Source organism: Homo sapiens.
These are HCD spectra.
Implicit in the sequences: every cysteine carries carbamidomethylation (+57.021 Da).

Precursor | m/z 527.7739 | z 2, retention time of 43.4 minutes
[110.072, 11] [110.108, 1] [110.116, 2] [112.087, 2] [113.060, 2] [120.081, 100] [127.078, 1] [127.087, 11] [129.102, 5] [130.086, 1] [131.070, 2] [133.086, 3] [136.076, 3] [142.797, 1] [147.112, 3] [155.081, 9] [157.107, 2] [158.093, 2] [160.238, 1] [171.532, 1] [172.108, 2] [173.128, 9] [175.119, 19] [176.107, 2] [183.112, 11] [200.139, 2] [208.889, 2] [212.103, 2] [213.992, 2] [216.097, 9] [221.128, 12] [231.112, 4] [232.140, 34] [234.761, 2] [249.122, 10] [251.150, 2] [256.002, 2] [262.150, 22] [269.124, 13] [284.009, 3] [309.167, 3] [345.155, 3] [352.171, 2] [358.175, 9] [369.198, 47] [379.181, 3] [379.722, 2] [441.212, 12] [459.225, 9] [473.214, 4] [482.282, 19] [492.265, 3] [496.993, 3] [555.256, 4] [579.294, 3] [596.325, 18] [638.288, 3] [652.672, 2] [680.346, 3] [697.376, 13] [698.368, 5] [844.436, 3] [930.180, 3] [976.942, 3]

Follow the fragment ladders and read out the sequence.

The precursor appears at m/z 527.7739 with charge 2+; its neutral mass is 1053.533 Da.

y ions: C-terminus first, starting mass water plus a proton (19.018):
y1 175.119: +156.101 = R
y2 232.140: +57.021 = G
y3 369.198: +137.058 = H
y4 482.282: +113.084 = L/I
y5 596.325: +114.043 = N
y6 697.376: +101.051 = T
y7 844.436: +147.060 = F
Subtract the last y ion from the whole peptide (MH+): 210.10 = a gap, not read here

b ions read from the N-terminal end; the starting point is a proton (1.007):
b ion 358.175: +357.168 = a gap, not read here
b ion 459.225: +101.050 = T

Partial sequence: [210.10 Da]FTNLHGR. L = Leu or Ile.

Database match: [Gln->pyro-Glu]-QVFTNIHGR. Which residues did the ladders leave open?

210.10 Da is [Gln->pyro-Glu]-QV, whose residues add up to 210.100.
Whole peptide: calculated 1053.536 Da, measured 1053.533.

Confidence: 0.99
Peak annotations: 110.072 = imm. H; 112.087 = imm. R-NH3; 120.081 = imm. F; 157.107 = y1-H2O; 158.093 = y1-NH3; 175.119 = y1; 183.112 = a2; 216.097 = int TN; 221.128 = int FT-CO; 231.112 = int FT-H2O; 232.140 = y2; 249.122 = int FT; 251.150 = int IH; 352.171 = y3-NH3; 358.175 = b3; 369.198 = y3; 441.212 = b4-H2O; 459.225 = b4; 482.282 = y4; 555.256 = b5-H2O; 579.294 = y5-NH3; 596.325 = y5; 680.346 = y6-NH3; 697.376 = y6; 844.436 = y7